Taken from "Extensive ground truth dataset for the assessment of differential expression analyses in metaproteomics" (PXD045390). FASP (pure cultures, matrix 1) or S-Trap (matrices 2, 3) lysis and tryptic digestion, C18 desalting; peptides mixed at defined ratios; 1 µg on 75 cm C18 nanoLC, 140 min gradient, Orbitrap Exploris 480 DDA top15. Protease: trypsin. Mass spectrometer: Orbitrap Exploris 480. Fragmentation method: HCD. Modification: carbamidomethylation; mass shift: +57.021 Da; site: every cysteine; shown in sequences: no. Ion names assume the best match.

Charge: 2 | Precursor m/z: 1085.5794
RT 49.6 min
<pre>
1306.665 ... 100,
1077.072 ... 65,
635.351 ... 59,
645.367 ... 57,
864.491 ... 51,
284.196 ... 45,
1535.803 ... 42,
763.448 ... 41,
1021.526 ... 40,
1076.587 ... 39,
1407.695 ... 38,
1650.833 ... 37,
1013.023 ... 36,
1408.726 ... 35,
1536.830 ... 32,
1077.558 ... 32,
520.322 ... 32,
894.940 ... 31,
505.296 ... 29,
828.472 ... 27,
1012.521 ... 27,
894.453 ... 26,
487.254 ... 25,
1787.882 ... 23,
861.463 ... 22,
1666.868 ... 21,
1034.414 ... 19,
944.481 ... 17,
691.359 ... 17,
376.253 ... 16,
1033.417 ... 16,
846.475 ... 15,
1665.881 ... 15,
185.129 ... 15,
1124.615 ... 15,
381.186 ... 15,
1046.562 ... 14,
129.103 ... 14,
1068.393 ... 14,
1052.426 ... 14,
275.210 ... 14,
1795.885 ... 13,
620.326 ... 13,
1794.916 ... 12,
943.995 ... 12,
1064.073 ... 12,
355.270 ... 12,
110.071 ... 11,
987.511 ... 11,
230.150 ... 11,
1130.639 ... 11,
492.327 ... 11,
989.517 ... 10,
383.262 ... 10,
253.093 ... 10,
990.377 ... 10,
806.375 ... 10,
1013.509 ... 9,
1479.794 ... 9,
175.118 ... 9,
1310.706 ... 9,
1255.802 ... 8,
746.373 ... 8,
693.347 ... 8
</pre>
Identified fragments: {"275.210": "y2", "376.253": "y3", "505.296": "y4", "620.326": "y5", "691.359": "y6", "861.463": "y8", "989.517": "y9", "1046.562": "y10", "1306.665": "y12", "1407.695": "y13", "1535.803": "y14", "1650.833": "y15", "1787.882": "y16", "894.453": "y16++", "943.995": "y17++", "185.129": "b2", "284.196": "b3", "383.262": "b4", "520.322": "b5", "635.351": "b6", "763.448": "b7", "864.491": "b8", "1124.615": "b10", "1479.794": "b14", "1665.881": "b16", "1794.916": "b17", "1012.521": "b19++", "129.103": "y1-H2O", "846.475": "b8-H2O", "355.270": "a4", "492.327": "a5", "1076.587": "parent-H2O++", "1077.072": "parent-NH3++", "230.150": "internal KT", "253.093": "internal HD", "381.186": "internal HDK", "110.071": "immonium H", "1013.023": "b19++ isotope"}
Top hit: IAVVHDKTPYGQGLADETKK
Match probability: 99%
Calculated mass: 2169.1430 Da; Error: +0.6 ppm; Intensity explained: 66%; Bonds covered: 16 of 19; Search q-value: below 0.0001